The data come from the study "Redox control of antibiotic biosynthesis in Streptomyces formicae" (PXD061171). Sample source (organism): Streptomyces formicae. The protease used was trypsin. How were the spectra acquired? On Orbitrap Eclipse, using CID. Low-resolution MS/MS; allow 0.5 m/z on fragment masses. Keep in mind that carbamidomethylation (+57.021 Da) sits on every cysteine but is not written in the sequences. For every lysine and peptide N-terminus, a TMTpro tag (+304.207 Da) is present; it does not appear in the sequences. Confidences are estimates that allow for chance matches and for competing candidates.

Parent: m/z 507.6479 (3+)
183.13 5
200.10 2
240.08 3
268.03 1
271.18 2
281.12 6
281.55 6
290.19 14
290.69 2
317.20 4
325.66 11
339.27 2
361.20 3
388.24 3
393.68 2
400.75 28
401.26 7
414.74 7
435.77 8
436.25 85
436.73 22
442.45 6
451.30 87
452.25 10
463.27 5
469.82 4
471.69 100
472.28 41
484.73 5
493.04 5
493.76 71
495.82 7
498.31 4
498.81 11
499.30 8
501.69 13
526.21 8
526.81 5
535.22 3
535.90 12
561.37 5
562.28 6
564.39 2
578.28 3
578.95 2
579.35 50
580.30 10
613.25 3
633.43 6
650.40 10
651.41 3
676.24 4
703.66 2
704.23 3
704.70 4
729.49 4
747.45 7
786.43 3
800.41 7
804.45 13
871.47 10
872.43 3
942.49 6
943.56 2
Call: IPVDAAAQK (0.99)
Chemical formula: C56[13C]14H119N13[15N]4O19
Mass error: -0.0 ppm
Intensity explained: 61%
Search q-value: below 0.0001
Measured neutral mass: 1519.922 Da
Stretches of unproven order: I1-D4
What each peak is: y2++ at 290.19, y3++ at 325.66, y4++ at 361.20, b5++ at 400.75, b6++ at 436.25, y1 at 451.30, y1 iso1 at 452.25, b7++ at 471.69, parent-H2O+++ at 501.69, b8-H2O++ at 526.81, b8++ at 535.90, y2-H2O at 561.37, y2-NH3 at 562.28, y2 at 579.35, y2 iso1 at 580.30, y3 at 650.40, y3 iso1 at 651.41, b4 at 729.49, b5 at 800.41, b6 at 871.47, b6 iso1 at 872.43, b7 at 942.49, b7 iso1 at 943.56